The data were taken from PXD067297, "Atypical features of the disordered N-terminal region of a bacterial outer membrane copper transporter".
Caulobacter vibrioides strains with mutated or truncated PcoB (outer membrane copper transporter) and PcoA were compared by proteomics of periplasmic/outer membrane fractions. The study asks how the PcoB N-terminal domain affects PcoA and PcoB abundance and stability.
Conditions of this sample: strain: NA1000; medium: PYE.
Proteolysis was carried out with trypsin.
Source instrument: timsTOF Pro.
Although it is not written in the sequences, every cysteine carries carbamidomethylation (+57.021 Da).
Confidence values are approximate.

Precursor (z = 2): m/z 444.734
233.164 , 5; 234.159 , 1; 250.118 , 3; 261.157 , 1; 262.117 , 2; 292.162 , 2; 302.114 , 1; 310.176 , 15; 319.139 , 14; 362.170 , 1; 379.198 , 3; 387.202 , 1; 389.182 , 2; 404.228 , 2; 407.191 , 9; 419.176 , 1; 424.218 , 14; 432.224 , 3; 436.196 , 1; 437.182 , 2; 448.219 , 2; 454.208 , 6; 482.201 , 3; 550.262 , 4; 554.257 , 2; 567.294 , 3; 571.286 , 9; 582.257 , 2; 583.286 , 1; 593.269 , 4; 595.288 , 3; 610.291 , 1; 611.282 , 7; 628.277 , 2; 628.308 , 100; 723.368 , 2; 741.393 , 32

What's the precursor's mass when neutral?
By the relation M = (m/z − 1.00728) × 2, M is 887.453 Da.

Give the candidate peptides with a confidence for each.
FLGFNYK
ID confidence: 0.99

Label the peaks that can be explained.
a2 233.164
b2 261.157
internal FN 262.117
y2 310.176
internal GFN 319.139
y3-NH3 407.191
y3 424.218
internal LGFN 432.224
internal GFNY 482.201
y4-NH3 554.257
y4 571.286
y5-NH3 611.282
y5 628.308
y6 741.393